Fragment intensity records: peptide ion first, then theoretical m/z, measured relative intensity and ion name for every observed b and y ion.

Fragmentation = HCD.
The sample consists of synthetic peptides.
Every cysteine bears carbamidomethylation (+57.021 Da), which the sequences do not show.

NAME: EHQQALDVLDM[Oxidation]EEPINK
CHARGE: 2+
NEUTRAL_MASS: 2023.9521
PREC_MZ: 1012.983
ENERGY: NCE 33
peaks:
(147.113, 7) = y1
(261.156, 56) = y2
(267.109, 73) = b2
(395.167, 43) = b3
(471.293, 100) = y4
(523.226, 9) = b4
(594.263, 30) = b5
(600.335, 8) = y5
(707.347, 7) = b6
(729.378, 12) = y6
(822.374, 12) = b7
(876.413, 8) = y7
(921.442, 19) = b8
(991.440, 16) = y8
(1034.526, 8) = b9
(1104.524, 15) = y9
(1203.593, 12) = y10
(1318.620, 10) = y11
(1431.704, 13) = y12

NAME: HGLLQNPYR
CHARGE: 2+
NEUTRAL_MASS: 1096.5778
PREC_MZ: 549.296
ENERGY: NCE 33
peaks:
(175.119, 16) = y1
(195.088, 49) = b2
(308.172, 18) = b3
(338.182, 2) = y2
(421.256, 6) = b4
(435.235, 12) = y3
(663.357, 8) = b6
(677.337, 21) = y5
(790.421, 33) = y6
(903.505, 35) = y7
(923.473, 1) = b8
(960.526, 100) = y8

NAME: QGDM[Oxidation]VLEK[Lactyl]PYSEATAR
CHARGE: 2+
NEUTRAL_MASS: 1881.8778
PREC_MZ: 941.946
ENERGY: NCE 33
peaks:
(175.119, 11) = y1
(246.156, 3) = y2
(347.204, 3) = y3
(418.241, 8) = y4
(547.283, 2) = y5
(634.315, 6) = y6
(797.379, 4) = y7
(894.432, 100) = y8
(1094.548, 41) = y9
(1223.590, 47) = y10
(1336.674, 32) = y11